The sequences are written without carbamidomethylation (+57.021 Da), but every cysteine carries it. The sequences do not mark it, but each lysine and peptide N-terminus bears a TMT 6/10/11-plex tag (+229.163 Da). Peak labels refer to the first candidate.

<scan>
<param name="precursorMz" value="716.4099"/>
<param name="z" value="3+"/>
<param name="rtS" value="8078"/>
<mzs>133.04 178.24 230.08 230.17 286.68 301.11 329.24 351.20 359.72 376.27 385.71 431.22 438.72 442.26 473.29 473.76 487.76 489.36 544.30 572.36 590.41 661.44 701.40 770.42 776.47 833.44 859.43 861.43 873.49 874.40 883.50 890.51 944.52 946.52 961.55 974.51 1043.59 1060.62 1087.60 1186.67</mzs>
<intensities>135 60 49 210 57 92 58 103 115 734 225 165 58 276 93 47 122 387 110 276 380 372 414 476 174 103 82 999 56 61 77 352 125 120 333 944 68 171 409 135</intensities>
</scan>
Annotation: 376.27 [y1], 489.36 [y2], 590.41 [y3], 661.44 [y4], 776.47 [y5], 890.51 [y6], 961.55 [y7], 1060.62 [y8], 329.24 [b1], 473.29 [b3], 572.36 [b4], 701.40 [b5], 861.43 [b6], 974.51 [b7], 1087.60 [b8], 1186.67 [b9], 873.49 [y6-NH3], 944.52 [y7-NH3], 1043.59 [y8-NH3], 833.44 [a6], 946.52 [a7], 230.08 [internal ND], 301.11 [internal AND], 133.04 [immonium C(cam)], 230.17 [tag ion]
ID: VSGVECIIVANDATIK
Estimated confidence: near certain
Modified residues: only the fixed ones
Bonds covered: 14 of 15
Protein: methylcrotonoyl-CoA carboxylase (MCCC2, A0ABI8ABF5)
Residues: 126-141
Precursor neutral mass: 2146.208 Da
Residues whose order the peaks leave open: S2-G3

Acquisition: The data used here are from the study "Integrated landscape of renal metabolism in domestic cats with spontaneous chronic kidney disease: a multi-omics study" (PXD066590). Sample: Felis catus. Conditions of this sample: material: kidney cortex. The protease used was trypsin. Instrument | Orbitrap Fusion Lumos.